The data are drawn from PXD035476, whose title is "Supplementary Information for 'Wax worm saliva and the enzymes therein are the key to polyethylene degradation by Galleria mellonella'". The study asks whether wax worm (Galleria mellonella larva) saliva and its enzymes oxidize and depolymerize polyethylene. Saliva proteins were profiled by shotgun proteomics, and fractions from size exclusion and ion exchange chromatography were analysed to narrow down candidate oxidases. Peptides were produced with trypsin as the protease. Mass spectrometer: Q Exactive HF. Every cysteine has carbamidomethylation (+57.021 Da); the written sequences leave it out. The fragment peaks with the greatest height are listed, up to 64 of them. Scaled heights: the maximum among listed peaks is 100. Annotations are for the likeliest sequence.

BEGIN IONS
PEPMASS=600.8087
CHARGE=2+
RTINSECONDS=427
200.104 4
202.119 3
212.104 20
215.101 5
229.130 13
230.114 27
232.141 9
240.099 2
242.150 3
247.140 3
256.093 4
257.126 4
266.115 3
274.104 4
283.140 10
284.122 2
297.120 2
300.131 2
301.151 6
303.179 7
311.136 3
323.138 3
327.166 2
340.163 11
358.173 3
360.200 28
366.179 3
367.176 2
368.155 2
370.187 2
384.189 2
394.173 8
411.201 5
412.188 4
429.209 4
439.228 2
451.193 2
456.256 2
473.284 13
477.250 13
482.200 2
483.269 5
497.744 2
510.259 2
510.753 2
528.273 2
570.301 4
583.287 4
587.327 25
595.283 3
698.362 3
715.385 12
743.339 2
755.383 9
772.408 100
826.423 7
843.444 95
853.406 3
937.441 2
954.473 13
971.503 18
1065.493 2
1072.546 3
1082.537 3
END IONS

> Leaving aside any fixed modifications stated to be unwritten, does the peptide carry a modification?
No.

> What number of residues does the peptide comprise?
13 residues in total.

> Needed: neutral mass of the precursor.
Take the m/z, subtract 1.00728, multiply what remains by 2, and you get 1199.603 Da.

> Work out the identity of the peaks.
232.141: y2+ +GR; 303.179: y3+ +A; 360.200: y4+ +G; 473.284: y5+ +L; 587.327: y6+ +N; 715.385: y7+ +Q; 772.408: y8+ +G; 843.444: y9+ +A; 971.503: y10+ +Q; 1072.546: y11+ +T; 230.114: b3+ +GAT; 358.173: b4+ +Q; 429.209: b5+ +A; 456.256: y5-NH3+; 570.301: y6-NH3+; 698.362: y7-NH3+; 755.383: y8-NH3+; 826.423: y9-NH3+; 954.473: y10-NH3+; 212.104: b3-H2O+; 340.163: b4-H2O+; 411.201: b5-H2O+; 412.188: b5-NH3+; 202.119: a3+; 200.104: int(QA); 242.150: int(LGA); 257.126: int(QAG); 283.140: int(ATQ-H2O); 300.131: int(GQN); 301.151: int(ATQ)

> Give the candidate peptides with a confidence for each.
{"GATQAGQNLGAGR": "almost certain"}